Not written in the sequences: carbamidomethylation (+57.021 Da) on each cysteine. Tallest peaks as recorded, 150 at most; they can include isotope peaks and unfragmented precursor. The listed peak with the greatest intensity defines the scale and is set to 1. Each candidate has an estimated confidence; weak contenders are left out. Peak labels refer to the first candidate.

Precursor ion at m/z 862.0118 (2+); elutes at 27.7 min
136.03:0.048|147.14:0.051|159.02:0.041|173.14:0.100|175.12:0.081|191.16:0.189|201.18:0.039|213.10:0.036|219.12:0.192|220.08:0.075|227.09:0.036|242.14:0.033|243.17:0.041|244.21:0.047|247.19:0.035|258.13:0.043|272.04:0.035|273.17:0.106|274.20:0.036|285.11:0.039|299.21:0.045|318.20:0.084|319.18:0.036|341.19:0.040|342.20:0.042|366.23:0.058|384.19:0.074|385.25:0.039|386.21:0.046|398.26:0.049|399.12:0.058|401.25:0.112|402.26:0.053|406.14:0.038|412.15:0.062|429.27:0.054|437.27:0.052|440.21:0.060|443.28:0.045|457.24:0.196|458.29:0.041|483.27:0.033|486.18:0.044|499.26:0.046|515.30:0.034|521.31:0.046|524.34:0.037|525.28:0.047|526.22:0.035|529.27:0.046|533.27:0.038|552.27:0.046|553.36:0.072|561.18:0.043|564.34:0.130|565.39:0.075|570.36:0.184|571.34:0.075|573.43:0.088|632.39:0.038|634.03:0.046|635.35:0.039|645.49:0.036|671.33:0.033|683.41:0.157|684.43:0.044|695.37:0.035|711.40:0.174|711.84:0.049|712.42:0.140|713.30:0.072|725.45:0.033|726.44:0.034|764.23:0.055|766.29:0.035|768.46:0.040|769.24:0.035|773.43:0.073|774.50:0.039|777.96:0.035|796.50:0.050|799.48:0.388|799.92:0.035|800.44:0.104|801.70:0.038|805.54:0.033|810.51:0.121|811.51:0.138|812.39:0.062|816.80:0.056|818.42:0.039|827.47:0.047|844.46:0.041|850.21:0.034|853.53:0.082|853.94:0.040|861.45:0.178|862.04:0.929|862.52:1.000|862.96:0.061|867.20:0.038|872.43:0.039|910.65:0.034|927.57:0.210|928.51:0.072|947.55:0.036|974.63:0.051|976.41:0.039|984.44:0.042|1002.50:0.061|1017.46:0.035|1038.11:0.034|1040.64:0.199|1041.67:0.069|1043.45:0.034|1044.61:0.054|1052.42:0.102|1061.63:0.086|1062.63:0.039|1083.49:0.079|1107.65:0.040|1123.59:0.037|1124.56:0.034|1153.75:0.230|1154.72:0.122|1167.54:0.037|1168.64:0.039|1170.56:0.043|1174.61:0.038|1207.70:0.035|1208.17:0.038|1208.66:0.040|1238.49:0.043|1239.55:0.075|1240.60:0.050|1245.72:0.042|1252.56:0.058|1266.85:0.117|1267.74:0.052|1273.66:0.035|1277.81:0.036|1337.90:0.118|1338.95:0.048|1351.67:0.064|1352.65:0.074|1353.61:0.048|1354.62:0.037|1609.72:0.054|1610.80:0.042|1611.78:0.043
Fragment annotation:
| m/z | ion |
|---|---|
| 799.48 | y7 |
| 1153.75 | y10 |
| 927.57 | y8 |
| 1040.64 | y9 |
| 457.24 | b5 |
| 570.36 | b6 |
| 683.41 | b7 |
| 1154.72 | y10 iso1 |
| 1337.90 | y12 |
| 1266.85 | y11 |
| 273.17 | b3 |
| 573.43 | y5 |
| 175.12 | y1 |
| 571.34 | b6 iso1 |
| 553.36 | b6-NH3 |
| 928.51 | y8 iso1 |
| 1041.67 | y9 iso1 |
| 440.21 | b5-NH3 |
| 429.27 | a5 |
| 1267.74 | y11 iso1 |
| 796.50 | b8 |
| 1338.95 | y12 iso1 |
| 552.27 | b6-H2O |
| 386.21 | b4 |
| 458.29 | b5 iso1 |
Top hit: SGQIAIILKPESPTIR, probability 98%
Modified residues: none
Calculated monoisotopic mass: 1722.0040 Da
Error: +2.9 ppm
Share of listed intensity explained: 25%
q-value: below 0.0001
Measured neutral mass: 1722.009 Da
Stretches of unproven order: S1-Q3, P10-E11, S12-I15

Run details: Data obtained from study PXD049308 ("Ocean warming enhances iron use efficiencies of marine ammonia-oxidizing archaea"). Source organism: Nitrosopumilus maritimus SCM1. The study asks how growth temperature and iron availability interact to shape iron requirements and iron use efficiency in the marine ammonia-oxidizing archaeon Nitrosopumilus maritimus SCM1. Cultures were grown at 23, 27 and 32 °C under low-iron (250 nM) and high-iron (1.25 µM) conditions, and whole-cell proteomes were compared. Proteins were digested with trypsin. The instrument was Orbitrap Fusion. Expect fragment mass errors of up to 0.5 m/z.